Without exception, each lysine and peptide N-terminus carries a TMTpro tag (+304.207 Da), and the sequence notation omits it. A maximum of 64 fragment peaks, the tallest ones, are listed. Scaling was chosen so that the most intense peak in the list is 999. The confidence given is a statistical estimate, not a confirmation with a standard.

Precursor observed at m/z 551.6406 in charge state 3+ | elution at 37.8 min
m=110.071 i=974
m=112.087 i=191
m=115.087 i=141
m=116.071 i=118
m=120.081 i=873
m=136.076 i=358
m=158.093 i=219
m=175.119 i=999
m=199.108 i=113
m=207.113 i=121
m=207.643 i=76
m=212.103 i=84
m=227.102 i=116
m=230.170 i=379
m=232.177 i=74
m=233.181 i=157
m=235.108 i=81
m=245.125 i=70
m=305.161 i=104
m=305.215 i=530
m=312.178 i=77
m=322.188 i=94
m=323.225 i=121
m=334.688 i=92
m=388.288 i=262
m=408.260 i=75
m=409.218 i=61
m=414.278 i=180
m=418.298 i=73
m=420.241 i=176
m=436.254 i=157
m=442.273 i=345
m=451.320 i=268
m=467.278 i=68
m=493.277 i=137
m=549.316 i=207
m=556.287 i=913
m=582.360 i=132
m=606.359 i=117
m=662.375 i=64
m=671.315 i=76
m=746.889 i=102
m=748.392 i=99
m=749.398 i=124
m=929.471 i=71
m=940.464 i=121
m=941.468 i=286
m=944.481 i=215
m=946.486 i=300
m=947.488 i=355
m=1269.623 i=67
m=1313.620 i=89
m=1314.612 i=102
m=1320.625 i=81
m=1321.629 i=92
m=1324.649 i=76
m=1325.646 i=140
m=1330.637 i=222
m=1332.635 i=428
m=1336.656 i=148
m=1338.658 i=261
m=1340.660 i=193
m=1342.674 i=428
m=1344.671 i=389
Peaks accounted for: y1 (175.119); y2 (322.188); y3 (409.218); y4 (556.287); y5 (671.315); b1 (436.254); b2 (493.277); b5^2 (549.316); y1-NH3 (158.093); y2-NH3 (305.161); a1 (408.260); int. GGKD (662.375); imm R-NH3 (112.087); imm F (120.081); cleaved tag (305.215)
Proposed sequence: MGGKDFSFR
Reliability: almost certain
Modified residues: only the fixed ones; Calculated monoisotopic mass: 1651.9001 Da; Cleavages seen: 7 of 8; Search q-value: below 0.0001; Protein: Atlastin-3 (ATL3, Q6DD88); Residues: 404-412; Observed mass: 1651.900 Da

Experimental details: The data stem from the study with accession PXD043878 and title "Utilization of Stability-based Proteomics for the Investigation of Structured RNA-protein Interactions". Sample: Homo sapiens. Sample conditions: strain: LNCaP; material: nuclear lysate. Enzyme: trypsin. The instrument in this experiment was Orbitrap Exploris 480; ions were fragmented by HCD.